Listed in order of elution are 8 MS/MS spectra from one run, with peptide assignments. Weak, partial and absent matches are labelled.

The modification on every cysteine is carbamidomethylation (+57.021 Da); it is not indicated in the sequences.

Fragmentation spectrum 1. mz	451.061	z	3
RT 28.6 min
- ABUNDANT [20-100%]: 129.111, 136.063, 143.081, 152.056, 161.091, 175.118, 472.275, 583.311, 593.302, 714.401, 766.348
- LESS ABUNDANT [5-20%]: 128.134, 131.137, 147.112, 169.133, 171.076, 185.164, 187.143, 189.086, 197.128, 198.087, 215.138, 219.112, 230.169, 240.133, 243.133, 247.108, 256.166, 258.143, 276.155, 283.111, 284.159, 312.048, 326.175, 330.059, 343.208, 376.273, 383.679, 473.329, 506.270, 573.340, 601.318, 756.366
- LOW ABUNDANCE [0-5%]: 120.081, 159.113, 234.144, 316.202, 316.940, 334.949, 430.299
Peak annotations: -
Rank 1: unassigned

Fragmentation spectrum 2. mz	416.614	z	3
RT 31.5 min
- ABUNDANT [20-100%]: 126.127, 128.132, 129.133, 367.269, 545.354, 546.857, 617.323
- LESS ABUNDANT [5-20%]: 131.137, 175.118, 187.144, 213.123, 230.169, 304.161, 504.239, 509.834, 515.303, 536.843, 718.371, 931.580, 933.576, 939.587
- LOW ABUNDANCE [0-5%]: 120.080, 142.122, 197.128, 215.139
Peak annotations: -
Rank 1: unassigned

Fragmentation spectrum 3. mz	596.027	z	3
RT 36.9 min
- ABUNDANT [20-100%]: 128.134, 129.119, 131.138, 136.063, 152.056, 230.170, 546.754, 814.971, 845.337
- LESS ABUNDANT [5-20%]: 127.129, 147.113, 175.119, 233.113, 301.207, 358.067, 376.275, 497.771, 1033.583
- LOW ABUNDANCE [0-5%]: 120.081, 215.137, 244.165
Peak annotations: -
Rank 1: unknown

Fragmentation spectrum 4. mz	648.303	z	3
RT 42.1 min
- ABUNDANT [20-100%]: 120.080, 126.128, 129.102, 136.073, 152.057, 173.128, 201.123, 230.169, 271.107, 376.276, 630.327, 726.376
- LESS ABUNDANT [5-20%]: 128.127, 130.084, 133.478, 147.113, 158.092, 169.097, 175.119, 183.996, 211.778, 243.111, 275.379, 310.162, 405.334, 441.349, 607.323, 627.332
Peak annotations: -
Rank 1: unknown

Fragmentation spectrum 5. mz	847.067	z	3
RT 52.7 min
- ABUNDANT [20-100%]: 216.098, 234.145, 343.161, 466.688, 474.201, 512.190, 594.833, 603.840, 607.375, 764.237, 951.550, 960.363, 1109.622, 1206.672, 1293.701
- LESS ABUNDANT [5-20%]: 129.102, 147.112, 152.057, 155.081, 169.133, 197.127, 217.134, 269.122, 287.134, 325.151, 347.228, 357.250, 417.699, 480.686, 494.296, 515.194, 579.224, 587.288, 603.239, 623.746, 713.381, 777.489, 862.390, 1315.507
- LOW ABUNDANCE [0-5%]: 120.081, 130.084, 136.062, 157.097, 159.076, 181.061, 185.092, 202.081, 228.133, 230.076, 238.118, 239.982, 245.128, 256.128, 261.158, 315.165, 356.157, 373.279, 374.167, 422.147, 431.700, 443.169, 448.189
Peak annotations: 120.081 imm F | 129.102 y(1)-H2O | 130.084 y(1)-NH3 | 147.112 y(1) | 155.081 int PG | 157.097 int SP-CO | 159.076 int AS | 169.133 int PV-CO | 185.092 int SP | 197.127 int PV | 216.098 int SQ | 234.145 y(2) | 238.118 int ASP-H2O | 256.128 int ASP | 261.158 int LF | 269.122 int SQA-H2O | 287.134 int SQA | 315.165 int VSQ | 343.161 int SPGT | 347.228 y(3) | 374.167 int SQAS | 422.147 b(8)-H2O(2+) | 431.700 b(9)-H3PO4(2+) | 443.169 b(4) | 480.686 b(9)(2+) | 494.296 y(4) | 512.190 b(5)-H3PO4 | 515.194 b(10)-H2O(2+) | 579.224 b(11)-H2O(2+) | 594.833 y(12)-H2O(2+) | 603.840 y(12)(2+) | 607.375 y(5) | 623.746 b(12)(2+) | 764.237 b(7) | 777.489 y(7) | 862.390 b(9)-H3PO4 | 951.550 y(9) | 960.363 b(9) | 1109.622 y(11) | 1206.672 y(12) | 1293.701 y(13) | 1315.507 b(13)-H2O
Rank 1: SM[Oxidation]AHS[Phospho]PGPVSQASPGTSSAVLFLSK (0.98)
Calculated monoisotopic mass: 2538.1826 Da
Backbone bonds with an ion: 13 of 24
Source protein: [F-actin]-monooxygenase MICAL1 (MICAL1, Q8TDZ2)
Position in protein: 613-637

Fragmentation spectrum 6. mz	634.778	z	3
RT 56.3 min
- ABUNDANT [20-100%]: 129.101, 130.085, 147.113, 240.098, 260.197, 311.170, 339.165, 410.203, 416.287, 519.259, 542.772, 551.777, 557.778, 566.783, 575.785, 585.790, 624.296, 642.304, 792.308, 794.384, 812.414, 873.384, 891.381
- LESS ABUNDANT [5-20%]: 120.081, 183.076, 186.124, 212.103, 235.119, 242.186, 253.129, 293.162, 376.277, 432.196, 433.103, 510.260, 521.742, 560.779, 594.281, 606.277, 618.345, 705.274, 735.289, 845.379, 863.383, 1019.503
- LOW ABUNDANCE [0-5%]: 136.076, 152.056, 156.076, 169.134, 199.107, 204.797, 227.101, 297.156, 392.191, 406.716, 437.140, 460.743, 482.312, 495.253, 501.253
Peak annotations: -
Rank 1: unknown

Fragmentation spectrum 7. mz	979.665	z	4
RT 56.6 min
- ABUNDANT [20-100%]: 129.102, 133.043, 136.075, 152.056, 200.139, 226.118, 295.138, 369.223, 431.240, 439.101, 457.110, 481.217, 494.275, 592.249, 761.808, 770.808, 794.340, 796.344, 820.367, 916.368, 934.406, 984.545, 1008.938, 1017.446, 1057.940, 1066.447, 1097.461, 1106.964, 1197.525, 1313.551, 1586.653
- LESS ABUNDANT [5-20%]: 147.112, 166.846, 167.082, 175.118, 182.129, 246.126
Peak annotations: -
Rank 1: no reliable match

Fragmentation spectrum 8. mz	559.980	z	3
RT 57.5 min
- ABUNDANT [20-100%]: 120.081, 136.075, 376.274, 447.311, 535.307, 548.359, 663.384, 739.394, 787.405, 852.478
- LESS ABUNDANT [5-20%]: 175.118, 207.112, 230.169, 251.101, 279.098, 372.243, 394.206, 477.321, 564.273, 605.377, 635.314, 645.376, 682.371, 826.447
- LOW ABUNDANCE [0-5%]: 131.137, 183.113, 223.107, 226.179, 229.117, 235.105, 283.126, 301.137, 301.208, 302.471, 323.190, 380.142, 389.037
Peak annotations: -
Rank 1: no confident match

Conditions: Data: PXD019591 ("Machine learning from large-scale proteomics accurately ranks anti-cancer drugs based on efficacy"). The sample material stems from Homo sapiens. Sample conditions: material: cancer cell line. Cleavage enzyme: trypsin. Source instrument: Q Exactive Plus.